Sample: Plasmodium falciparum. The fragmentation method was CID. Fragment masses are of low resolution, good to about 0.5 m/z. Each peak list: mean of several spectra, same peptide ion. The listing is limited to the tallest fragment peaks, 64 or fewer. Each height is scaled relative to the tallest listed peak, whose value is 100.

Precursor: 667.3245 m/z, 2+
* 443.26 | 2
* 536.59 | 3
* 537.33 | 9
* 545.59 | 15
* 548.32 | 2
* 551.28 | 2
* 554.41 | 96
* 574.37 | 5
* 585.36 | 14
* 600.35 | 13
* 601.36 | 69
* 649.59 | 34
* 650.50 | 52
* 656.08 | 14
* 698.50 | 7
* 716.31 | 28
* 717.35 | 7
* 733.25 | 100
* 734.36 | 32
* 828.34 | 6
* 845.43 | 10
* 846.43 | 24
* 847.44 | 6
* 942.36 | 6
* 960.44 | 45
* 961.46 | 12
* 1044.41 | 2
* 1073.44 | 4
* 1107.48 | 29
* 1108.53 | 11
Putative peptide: ILM[+15.9949]NIDENNNK 99%
Modifications: oxidation on M3
Calculated monoisotopic mass: 1332.6344 Da
Intensity explained: 73%
Backbone bonds with an ion: 6 of 10
Peak labels: {"733.25": "y6", "554.41": "y9++", "601.36": "b5", "960.44": "y8", "734.36": "y6 isotope", "1107.48": "y9", "716.31": "b6 or y6-NH3", "846.43": "y7", "600.35": "y5-H2O", "961.46": "y8 isotope", "1108.53": "y9 isotope", "845.43": "b7", "698.50": "b6-H2O", "847.44": "y7 isotope", "1073.44": "b9"}